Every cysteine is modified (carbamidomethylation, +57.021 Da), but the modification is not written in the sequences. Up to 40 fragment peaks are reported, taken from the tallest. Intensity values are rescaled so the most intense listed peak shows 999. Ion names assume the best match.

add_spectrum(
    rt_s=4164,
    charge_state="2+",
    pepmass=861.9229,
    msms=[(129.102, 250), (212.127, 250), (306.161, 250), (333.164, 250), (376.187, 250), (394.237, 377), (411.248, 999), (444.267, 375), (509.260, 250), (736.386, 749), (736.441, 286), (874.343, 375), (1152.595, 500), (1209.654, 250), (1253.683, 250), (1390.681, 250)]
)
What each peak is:
m/z 333.164: b3
m/z 411.248: y3
m/z 509.260: y4-NH3
m/z 736.386: y6
m/z 874.343: b8
m/z 1152.595: y10
m/z 1253.683: y11
m/z 1390.681: y12
Peptide: FGQHTSESIPIDHVR
Estimated probability: 0.90
Theoretical neutral mass: 1721.8485 Da; Precursor error: -10.0 ppm; Bond coverage: 6 of 14; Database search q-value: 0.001; Order not shown by the fragments: F1-Q3, S6-S8, P10-D12, H13-R15

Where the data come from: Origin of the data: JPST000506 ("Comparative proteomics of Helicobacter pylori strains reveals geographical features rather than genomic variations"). Digest: trypsin.